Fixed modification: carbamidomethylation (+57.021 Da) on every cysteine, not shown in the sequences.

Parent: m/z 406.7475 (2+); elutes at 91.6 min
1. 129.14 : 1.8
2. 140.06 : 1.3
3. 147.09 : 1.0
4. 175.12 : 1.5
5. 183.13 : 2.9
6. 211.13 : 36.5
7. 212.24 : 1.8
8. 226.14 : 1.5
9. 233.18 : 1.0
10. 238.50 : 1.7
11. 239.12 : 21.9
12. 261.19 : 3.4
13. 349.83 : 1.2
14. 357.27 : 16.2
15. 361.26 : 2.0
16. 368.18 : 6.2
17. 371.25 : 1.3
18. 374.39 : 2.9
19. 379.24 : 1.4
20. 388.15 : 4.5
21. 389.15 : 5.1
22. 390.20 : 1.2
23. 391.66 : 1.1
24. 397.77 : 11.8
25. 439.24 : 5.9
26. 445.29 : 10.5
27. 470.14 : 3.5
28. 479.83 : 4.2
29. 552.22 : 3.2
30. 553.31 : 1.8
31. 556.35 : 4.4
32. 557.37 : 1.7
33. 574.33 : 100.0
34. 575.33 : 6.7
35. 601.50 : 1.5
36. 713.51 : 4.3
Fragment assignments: no assignments
Proposed peptides: no confident match

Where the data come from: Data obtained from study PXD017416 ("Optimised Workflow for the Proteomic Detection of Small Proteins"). The sample derives from Bacillus subtilis subsp. subtilis str. 168. Sample conditions: strain: 168 trp+; material: cells; extract: trypsin digest; method: LTQ Orbitrap Elite, CID. Protein digestion was performed with trypsin. Fragmentation = CID. Low-resolution MS/MS; allow 0.5 m/z on fragment masses.